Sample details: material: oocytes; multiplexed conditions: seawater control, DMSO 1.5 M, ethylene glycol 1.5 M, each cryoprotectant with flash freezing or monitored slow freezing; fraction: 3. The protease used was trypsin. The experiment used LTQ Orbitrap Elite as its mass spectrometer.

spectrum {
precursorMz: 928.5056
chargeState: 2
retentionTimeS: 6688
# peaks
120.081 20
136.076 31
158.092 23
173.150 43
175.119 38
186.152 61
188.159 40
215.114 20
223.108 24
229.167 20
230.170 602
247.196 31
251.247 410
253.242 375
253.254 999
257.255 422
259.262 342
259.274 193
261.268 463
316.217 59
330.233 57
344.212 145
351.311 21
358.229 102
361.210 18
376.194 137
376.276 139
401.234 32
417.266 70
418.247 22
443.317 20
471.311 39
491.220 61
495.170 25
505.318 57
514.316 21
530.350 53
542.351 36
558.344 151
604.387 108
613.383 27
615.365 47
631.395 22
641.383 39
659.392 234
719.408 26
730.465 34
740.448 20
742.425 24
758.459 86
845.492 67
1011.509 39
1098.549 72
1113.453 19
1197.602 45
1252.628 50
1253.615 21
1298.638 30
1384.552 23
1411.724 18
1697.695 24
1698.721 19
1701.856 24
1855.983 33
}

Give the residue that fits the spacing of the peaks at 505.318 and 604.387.
The spacing comes out at 99.069. That corresponds to valine (V), residue mass 99.068.

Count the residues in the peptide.
It has 12 residues.

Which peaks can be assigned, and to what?
| m/z | ion |
|---|---|
| 376.28 | y1 +K(tmt) |
| 505.32 | y2 +E |
| 604.39 | y3 +V |
| 719.41 | y4 +D |
| 1011.51 | y6 +YE |
| 1098.55 | y7 +S |
| 344.21 | b1 +(tmt)-N |
| 558.34 | b3 +TL |
| 659.39 | b4 +T |
| 758.46 | b5 +V |
| 845.49 | b6 +S |
| 1252.63 | b9 +YED |
| 641.38 | b4-H2O |
| 740.45 | b5-H2O |
| 316.22 | a1 |
| 417.27 | a2 |
| 530.35 | a3 |
| 631.40 | a4 |
| 730.47 | a5 |
| 495.17 | int(SYED) |
| 136.08 | immonium Y |
| 230.17 | intact tag |

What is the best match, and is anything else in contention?
1. (tmt)-NTLTVSYEDVEK(tmt): secure
Further peaks fit a co-eluting peptide: (tmt)-QLAAETQMFDDGSGR/2 at m/z 927.95, with y1 175.12, y4 376.19, b2 471.31, y5 491.22, b3 542.35, b4 613.38, b5 742.43